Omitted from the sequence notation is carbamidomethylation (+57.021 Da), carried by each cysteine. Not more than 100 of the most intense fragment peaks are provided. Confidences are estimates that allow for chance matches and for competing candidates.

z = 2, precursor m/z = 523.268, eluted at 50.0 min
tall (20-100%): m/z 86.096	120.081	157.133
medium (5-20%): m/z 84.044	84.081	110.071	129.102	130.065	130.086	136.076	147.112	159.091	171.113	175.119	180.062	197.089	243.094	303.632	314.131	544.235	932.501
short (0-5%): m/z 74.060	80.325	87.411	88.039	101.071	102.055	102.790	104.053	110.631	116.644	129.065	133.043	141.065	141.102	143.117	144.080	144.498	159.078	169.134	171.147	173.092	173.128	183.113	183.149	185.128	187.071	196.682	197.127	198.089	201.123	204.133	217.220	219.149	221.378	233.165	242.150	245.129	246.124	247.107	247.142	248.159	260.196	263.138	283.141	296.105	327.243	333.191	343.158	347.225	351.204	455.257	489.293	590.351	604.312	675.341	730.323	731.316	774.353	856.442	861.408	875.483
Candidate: LAEGAERDGK
Assignment confidence: strong
PTMs: none
Chemical formula: C42H72N14O17
Calculated monoisotopic mass: 1044.5200 Da
Protein match: Coatomer subunit beta' (COPB2, P35606)
Species: Homo sapiens
Order not fixed by the main ion series: L1-A2, E3-G4, A5-D8
Matched peaks: 86.10 (imm L/I) | 157.13 (a2) | 84.08 (imm K-NH3) | 129.10 (y1-H2O) | 147.11 (y1) | 130.09 (y1-NH3) | 84.04 (imm E-H2O) | 185.13 (b2) | 102.06 (imm E) | 861.41 (y8) | 675.34 (y6) | 88.04 (imm D) | 204.13 (y2)

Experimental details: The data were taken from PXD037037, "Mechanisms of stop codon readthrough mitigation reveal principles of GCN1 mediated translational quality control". Species listed for the study: Caenorhabditis elegans and Homo sapiens. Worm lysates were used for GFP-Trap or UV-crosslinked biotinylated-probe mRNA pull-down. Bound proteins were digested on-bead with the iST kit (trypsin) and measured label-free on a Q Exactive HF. The proteins had been digested by trypsin. Fragmentation by HCD; spectra measured on Q Exactive HF.